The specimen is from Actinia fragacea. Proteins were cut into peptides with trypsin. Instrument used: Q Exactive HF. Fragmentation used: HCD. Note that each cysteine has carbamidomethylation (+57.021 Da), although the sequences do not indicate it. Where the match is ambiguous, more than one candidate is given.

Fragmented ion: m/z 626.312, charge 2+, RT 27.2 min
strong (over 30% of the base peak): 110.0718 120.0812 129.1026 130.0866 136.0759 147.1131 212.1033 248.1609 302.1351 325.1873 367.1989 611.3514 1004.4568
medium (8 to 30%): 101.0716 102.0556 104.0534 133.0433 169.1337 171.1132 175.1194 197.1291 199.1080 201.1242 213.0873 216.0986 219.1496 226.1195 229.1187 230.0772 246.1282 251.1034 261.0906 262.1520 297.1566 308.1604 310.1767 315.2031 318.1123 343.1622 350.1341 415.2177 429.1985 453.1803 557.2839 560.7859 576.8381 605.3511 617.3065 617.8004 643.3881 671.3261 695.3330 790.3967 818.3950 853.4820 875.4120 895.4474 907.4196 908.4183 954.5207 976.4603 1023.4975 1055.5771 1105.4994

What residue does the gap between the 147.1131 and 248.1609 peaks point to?
The gap amounts to 101.0478; the matching residue is threonine (T) at residue mass 101.0477.

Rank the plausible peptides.
RWVDNFGETK [near certain, 99%]

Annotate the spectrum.
imm E 102.06; imm F 120.08; y(1)-H2O 129.10; y(1)-NH3 130.09; y(1) 147.11; y(2) 248.16; b(4) 557.28; precursor-H2O++ 617.31; precursor-NH3++ 617.80; b(5) 671.33; y(6) 695.33; a(6) 790.40; b(6) 818.40; b(7) 875.41; a(8) 976.46; b(8) 1004.46; b(9) 1105.50

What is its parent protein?
Failed axon connections homolog (LOC116292858, A0A6P8HM51, Actinia tenebrosa), residues 172 to 181.

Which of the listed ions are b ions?
b4, b5, b6, b7, b8 and b9.

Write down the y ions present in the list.
y1, y2 and y6.